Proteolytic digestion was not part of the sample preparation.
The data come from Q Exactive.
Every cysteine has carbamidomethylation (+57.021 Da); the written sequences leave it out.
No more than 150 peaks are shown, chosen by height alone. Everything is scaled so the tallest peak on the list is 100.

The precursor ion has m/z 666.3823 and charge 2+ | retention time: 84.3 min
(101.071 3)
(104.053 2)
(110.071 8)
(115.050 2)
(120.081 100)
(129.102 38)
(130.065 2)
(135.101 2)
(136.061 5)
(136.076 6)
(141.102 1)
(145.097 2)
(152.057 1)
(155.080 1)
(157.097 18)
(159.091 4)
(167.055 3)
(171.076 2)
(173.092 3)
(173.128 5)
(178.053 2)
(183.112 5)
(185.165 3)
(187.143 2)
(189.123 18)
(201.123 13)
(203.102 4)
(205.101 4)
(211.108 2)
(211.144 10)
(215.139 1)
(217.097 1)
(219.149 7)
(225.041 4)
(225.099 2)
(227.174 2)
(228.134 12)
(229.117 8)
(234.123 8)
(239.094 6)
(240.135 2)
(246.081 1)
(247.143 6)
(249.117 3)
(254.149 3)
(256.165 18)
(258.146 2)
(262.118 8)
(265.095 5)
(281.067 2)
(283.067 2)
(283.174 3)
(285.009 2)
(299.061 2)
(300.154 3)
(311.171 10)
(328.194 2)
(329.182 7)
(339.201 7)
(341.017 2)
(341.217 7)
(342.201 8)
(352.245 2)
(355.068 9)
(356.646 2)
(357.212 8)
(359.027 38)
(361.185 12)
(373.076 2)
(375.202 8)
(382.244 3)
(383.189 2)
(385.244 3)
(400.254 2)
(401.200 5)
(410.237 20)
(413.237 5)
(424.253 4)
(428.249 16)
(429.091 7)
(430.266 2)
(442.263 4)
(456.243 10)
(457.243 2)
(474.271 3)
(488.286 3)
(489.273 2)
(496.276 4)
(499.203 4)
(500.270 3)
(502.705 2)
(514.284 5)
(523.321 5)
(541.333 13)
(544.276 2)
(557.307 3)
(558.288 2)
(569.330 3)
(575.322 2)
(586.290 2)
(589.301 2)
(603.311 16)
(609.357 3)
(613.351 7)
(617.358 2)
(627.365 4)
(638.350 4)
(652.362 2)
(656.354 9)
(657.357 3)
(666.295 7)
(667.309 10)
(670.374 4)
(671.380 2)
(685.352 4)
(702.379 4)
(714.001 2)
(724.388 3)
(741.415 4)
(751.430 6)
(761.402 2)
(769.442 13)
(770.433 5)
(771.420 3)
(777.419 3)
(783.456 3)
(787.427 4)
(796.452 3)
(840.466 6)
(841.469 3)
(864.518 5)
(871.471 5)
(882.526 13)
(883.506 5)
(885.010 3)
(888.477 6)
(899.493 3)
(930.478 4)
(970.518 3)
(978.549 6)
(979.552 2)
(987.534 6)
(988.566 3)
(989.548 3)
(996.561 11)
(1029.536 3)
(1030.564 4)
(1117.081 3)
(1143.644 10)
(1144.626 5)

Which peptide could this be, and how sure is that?
* GVVTAIDLLNFVA 99%

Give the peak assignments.
m/z 189.123: y2+
m/z 157.097: b2+
m/z 256.165: b3+
m/z 357.212: b4+
m/z 428.249: b5+
m/z 541.333: b6+
m/z 656.354: b7+
m/z 769.442: b8+
m/z 882.526: b9+
m/z 996.561: b10+
m/z 1143.644: b11+
m/z 339.201: b4-H2O+
m/z 410.237: b5-H2O+
m/z 523.321: b6-H2O+
m/z 638.350: b7-H2O+
m/z 751.430: b8-H2O+
m/z 864.518: b9-H2O+
m/z 978.549: b10-H2O+
m/z 129.102: a2+
m/z 400.254: a5+
m/z 145.097: TA-CO internal
m/z 155.080: TA-H2O internal
m/z 173.092: TA internal
m/z 173.128: VT-CO internal
m/z 183.112: VT-H2O internal
m/z 201.123: VT internal
m/z 219.149: FV-CO internal
m/z 227.174: LL internal
m/z 228.134: LN internal
m/z 229.117: ID internal
m/z 234.123: NF-CO internal
m/z 247.143: FV internal
m/z 262.118: NF internal
m/z 300.154: AID internal
m/z 341.217: LLN internal
m/z 342.201: IDL internal
m/z 361.185: NFV internal
m/z 375.202: LNF internal
m/z 385.244: VTAI internal
m/z 401.200: TAID internal
m/z 413.237: AIDL internal
m/z 456.243: DLLN internal
m/z 474.271: LNFV internal
m/z 488.286: LLNF internal
m/z 120.081: F immonium
m/z 457.243: DLLN internal M+1
m/z 657.357: b7+ M+1
m/z 979.552: b10-H2O+ M+1

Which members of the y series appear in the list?
y2.